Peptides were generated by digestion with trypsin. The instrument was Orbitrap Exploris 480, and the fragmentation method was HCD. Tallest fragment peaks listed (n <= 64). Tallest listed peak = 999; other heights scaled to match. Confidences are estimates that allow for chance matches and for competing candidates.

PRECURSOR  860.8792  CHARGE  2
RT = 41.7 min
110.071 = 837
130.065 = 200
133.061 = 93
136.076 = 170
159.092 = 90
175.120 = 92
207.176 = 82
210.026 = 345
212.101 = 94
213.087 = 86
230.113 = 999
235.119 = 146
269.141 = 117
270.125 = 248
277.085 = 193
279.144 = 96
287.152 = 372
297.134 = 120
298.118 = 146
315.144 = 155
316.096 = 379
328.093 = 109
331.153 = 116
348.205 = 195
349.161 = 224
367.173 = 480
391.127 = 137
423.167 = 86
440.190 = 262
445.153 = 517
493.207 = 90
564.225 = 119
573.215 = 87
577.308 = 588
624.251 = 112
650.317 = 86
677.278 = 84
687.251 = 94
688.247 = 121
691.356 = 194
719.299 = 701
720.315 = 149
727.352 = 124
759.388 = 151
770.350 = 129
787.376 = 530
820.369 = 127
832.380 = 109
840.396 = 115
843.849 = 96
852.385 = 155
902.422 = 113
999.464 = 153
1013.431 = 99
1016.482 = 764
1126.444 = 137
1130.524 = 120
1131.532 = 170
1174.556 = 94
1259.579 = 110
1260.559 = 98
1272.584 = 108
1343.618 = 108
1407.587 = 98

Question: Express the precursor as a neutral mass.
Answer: The value is 1719.744 Da, the product of (m/z − 1.00728) and 2.

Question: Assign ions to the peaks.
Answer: 133.061 = y1 +N, 230.113 = y2 +P, 367.173 = y3 +H, 577.308 = y5 +PI, 691.356 = y6 +N, 1016.482 = y9 +PNN, 1130.524 = y10 +N, 1259.579 = y11 +E, 315.144 = b2 +QW, 212.101 = y2-H2O, 213.087 = y2-NH3, 349.161 = y3-H2O, 902.422 = y8-NH3, 999.464 = y9-NH3, 297.134 = b2-H2O, 298.118 = b2-NH3, 445.153 = b3-NH3, 573.215 = b4-H2O, 687.251 = b5-H2O, 688.247 = b5-NH3, 1126.444 = b9-H2O, 287.152 = a2, 235.119 = int(HP), 277.085 = int(M[+15.9949]E), 348.205 = int(PIH), 391.127 = int(M[+15.9949]EN), 440.190 = int(NPNN), 110.071 = imm(H), 159.092 = imm(W)

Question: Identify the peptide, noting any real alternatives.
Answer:
* QWM[+15.9949]ENPNNNPIHPN 99%